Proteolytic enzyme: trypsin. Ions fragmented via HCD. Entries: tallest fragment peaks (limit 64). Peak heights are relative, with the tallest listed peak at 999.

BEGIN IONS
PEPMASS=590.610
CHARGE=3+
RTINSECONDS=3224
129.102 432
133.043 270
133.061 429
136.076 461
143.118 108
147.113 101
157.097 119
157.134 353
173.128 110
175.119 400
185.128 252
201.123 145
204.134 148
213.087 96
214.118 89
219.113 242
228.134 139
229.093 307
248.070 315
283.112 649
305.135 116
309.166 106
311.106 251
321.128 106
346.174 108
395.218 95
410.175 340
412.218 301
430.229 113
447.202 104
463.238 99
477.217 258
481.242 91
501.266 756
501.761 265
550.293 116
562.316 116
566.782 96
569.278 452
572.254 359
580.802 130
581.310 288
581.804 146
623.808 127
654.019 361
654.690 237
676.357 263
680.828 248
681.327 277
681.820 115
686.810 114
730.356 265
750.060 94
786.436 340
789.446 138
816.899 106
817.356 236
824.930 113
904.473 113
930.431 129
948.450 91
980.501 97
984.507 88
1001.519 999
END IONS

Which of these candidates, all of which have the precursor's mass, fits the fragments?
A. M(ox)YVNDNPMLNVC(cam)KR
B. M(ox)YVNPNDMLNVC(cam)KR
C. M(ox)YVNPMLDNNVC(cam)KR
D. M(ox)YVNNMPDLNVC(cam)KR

The answer is D. Matched b and y ions stand at 11 for A, 11 for B, 9 for C and 15 for D.

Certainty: 99%
Matched peaks: 1001.519 y8, 501.266 y8++, 283.112 a2, 136.076 imm. Y, 569.278 parent-CH4SO+++, 175.119 y1, 410.175 b3, 681.327 y11++ isotope, 133.043 imm. C(cam), 730.356 y12++, 676.357 y5, 311.106 b2, 680.828 y11++, 789.446 y6, 623.808 y10++, 562.316 y4, 904.473 y7, 346.174 b3-CH4SO, 463.238 y3, 566.782 y9++, 395.218 y6++, 984.507 y8-NH3